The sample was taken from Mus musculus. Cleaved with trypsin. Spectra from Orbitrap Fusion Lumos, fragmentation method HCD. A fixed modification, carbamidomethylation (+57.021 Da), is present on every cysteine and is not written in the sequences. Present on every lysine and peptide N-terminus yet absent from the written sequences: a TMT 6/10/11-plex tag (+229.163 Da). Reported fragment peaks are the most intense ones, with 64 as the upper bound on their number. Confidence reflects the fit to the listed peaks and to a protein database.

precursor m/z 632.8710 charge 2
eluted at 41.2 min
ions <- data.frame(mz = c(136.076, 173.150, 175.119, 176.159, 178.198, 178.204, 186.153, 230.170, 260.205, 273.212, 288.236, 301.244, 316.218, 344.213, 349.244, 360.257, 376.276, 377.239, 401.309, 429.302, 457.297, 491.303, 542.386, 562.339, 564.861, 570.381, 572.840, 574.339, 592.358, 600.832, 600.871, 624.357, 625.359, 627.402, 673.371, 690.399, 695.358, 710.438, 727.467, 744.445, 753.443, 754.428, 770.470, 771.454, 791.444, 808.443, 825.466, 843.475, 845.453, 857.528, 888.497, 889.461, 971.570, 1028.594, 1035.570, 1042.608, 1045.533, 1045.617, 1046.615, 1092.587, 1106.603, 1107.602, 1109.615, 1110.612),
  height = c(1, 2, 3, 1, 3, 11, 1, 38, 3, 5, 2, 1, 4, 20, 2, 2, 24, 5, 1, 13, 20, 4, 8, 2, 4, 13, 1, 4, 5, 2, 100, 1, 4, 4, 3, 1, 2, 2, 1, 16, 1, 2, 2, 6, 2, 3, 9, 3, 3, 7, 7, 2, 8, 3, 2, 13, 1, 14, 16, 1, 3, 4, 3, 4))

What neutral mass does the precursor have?
In daltons, 1263.727, from (m/z − 1.00728) × 2.

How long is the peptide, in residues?
Peptide length = 7 residues.

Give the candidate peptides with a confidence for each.
NIIGM[Oxidation]DK, probability 0.99

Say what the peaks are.
230.170 (whole tag), 316.218 (a1), 344.213 (b1), 376.276 (y1), 429.302 (a2), 457.297 (b2), 491.303 (y2), 542.386 (a3), 570.381 (b3), 574.339 (y3-CH4SO), 600.871 (prec-CH4SO++), 624.357 (prec-NH3++), 627.402 (b4), 695.358 (y4), 710.438 (b5-CH4SO), 744.445 (y5-CH4SO), 808.443 (y5), 825.466 (b6-CH4SO), 857.528 (y6-CH4SO), 889.461 (b6)

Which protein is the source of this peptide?
Adenosine deaminase (Ada, P03958), residues 48 to 54.

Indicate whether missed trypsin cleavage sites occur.
No.